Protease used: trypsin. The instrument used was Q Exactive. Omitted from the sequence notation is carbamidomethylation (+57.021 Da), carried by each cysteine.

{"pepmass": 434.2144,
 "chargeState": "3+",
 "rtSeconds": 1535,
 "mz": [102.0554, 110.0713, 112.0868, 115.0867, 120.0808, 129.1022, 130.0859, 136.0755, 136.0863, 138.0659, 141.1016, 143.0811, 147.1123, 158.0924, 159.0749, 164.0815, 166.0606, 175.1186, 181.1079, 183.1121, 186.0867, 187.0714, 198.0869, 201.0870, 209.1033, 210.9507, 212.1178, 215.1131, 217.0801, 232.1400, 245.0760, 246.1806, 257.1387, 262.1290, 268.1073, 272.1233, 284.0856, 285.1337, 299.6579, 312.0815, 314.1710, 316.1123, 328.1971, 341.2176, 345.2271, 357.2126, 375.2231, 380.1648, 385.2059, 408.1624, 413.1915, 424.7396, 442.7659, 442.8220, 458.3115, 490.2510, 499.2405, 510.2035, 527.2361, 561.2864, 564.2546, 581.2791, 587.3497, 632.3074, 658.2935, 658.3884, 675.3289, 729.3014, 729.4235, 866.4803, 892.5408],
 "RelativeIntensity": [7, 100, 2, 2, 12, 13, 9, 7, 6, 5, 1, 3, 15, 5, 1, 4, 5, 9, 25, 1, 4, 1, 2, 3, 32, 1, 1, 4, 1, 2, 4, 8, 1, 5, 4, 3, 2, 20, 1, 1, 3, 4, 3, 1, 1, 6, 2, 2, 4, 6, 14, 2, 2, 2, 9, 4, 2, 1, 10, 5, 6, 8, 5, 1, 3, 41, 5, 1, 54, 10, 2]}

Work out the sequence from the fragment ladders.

Neutral mass 1299.621 Da (precursor m/z 434.2144, 3+).

The y-ion series, read from the C-terminus, with a start of 19.018 (water plus a proton):
y1 147.1123: +128.0945 = K
y2 246.1806: +99.0683 = V
y3 375.2231: +129.0425 = E
y4 490.2510: +115.0279 = D
y5 561.2864: +71.0354 = A
y6 675.3289: +114.0425 = N
From: last y ion; to: whole peptide (MH+); difference: 625.30 = a gap of unknown composition

From the N-terminus, the b series, with one proton (1.007) as its origin:
b2 285.1337: +284.1264 = a gap that fits F + H (order open)
b3 413.1915: +128.0578 = Q
b4 527.2361: +114.0446 = N

b 527.2361 plus y 675.3289 differs from the neutral mass plus two protons by 99.07 = V

From these steps alone: [gap 284.1264]QNVNADEVK.

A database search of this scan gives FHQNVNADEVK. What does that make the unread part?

284.1264 = FH (calculated 284.127)
Whole peptide: calculated 1299.621 Da, measured 1299.621.

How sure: 0.99
Annotation: 147.1123 is y(1), 246.1806 is y(2), 375.2231 is y(3), 490.2510 is y(4), 561.2864 is y(5), 675.3289 is y(6), 285.1337 is b(2), 413.1915 is b(3), 527.2361 is b(4), 129.1022 is y(1)-H2O, 130.0859 is y(1)-NH3, 357.2126 is y(3)-H2O, 510.2035 is b(4)-NH3, 257.1387 is a(2), 499.2405 is a(4), 316.1123 is int. ADE, 380.1648 is int. HQN, 102.0554 is imm(E), 110.0713 is imm(H), 120.0808 is imm(F)